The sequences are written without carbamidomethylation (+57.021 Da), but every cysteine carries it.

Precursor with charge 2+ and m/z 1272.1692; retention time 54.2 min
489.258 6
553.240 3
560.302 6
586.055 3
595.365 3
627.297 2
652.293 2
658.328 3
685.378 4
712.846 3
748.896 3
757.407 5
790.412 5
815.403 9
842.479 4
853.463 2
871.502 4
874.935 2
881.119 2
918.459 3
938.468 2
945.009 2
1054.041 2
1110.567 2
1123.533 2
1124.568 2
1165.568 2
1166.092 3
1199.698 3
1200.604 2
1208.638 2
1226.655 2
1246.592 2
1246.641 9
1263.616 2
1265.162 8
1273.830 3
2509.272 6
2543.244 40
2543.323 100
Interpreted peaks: 489.258 (y4) | 560.302 (y5) | 918.459 (y8) | 1246.641 (y11) | 1166.092 (y21++) | 757.407 (b7) | 1226.655 (b11) | 627.297 (b6-NH3) | 853.463 (b8-NH3) | 1208.638 (b11-H2O) | 2543.323 (precursor)
Putative peptide: IVDTNTLINEIALNTETQADNLK (90%)
Modified residues: none
Elemental formula: C108H183N29O41
Mass error: +4.4 ppm
Intensity explained: 52%
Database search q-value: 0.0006
Taxon: Caulobacter vibrioides
Measured neutral mass: 2542.324 Da
Stretches of unproven order: I1-V2, D3-L7, I8-I11, L13-T15, E16-Q18, D20-K23

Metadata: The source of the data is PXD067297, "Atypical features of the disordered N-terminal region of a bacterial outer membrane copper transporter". The sample under study is from Caulobacter vibrioides NA1000. Conditions of this sample: strain: NA1000; medium: PYE. Protease: trypsin. For these measurements the instrument was timsTOF Pro.